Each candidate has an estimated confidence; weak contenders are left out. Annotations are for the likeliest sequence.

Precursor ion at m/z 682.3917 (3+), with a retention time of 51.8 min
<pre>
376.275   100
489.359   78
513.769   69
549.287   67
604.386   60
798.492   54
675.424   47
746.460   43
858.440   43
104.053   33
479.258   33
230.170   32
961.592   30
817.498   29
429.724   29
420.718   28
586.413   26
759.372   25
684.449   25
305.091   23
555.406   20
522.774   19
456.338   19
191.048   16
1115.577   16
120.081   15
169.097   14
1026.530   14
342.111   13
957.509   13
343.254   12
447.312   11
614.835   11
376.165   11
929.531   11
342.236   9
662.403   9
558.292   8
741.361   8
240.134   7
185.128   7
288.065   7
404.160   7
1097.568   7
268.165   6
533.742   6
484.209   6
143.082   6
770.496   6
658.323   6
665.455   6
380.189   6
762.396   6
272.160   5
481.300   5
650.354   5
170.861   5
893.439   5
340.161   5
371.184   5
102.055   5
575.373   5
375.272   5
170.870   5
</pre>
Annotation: 376.28 [y1]; 489.36 [y2]; 604.39 [y3]; 675.42 [y4]; 746.46 [y5]; 858.44 [b6]; 230.17 [whole tag]; 817.50 [y6]; 759.37 [b5]; 1115.58 [b9]; 1026.53 [b8-18]; 957.51 [b7]; 741.36 [b5-18]; 1097.57 [b9-18]; 658.32 [b4]; 272.16 [int. SAL]
First choice: [TMT6plex]-PDTDTVVSALAAADLK[TMT6plex], probability 0.99
Mods: a TMT 6/10/11-plex tag on the N-terminus and a TMT 6/10/11-plex tag on K16
Chemical formula: C84[13C]8H155N19[15N]2O30
Cleavages seen: 11 of 15
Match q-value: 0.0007
Source protein: inorganic diphosphatase (DQK91_20870, A0A6M4XCM7)
Measured neutral mass: 2044.153 Da
Specificity: one end was not made by the enzyme
Residues whose order the peaks leave open: P1-D4, S8-A9

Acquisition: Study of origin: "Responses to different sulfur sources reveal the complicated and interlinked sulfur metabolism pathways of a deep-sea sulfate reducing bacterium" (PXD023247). Organism(s): Oceanidesulfovibrio marinus. Sample conditions: run type: fraction series; strain: CS1; material: cells. Proteins were proteolysed with trypsin. The instrument in this experiment was Q Exactive Plus; ions were fragmented by HCD.